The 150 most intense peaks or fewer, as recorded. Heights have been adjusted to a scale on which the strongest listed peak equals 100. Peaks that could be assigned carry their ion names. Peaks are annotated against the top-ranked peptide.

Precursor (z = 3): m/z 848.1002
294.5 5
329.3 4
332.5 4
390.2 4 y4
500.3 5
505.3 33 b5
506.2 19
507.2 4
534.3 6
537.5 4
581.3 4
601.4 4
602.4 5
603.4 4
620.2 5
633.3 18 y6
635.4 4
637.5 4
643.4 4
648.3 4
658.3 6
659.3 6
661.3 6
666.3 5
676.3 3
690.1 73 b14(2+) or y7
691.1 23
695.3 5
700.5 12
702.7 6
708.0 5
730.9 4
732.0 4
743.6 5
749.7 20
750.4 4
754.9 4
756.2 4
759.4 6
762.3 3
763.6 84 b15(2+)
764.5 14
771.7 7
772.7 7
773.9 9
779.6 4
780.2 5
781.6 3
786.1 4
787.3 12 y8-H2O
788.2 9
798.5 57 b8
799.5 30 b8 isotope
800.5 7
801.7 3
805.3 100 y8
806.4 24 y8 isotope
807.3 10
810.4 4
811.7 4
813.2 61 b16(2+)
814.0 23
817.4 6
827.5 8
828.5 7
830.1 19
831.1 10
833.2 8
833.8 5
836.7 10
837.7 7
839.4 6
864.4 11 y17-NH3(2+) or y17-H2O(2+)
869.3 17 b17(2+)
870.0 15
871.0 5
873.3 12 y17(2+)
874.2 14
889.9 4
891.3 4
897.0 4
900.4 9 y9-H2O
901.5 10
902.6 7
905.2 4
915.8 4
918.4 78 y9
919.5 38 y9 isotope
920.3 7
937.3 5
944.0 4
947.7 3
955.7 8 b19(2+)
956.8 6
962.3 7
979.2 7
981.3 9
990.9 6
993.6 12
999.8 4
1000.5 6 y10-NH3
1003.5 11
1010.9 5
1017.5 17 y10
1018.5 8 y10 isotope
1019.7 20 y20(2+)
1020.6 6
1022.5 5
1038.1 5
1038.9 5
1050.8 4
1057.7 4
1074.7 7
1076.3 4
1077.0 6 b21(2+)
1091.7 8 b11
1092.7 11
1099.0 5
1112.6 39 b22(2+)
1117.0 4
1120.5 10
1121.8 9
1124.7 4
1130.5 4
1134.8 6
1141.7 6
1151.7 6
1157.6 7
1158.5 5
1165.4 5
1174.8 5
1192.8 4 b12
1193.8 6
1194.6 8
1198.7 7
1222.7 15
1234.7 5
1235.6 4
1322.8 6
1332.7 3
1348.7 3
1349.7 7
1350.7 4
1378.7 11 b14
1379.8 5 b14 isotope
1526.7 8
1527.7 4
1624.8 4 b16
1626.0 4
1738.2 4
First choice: NPPPVPPVPPVTEGFVIN(+0.98)GENAGDK, strong, 85%; anything else, very weak, 15%
Modifications: deamidation on N18; Mass error: +1.4 ppm; Intensity explained: 50%; Backbone bonds with an ion: 11 of 24; Precursor neutral mass: 2541.279 Da; Residues the ladder does not order: N1-V5, P6-V8, P9-V11, E13-G14, N18-G19, E20-N21, G23-K25

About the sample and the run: Species in the dataset: Bathymodiolus thermophilus and Bathymodiolus azoricus. Sample details: material: gill tissue. Proteins were cut into peptides with trypsin. Fragment m/z values are accurate only to about 0.5.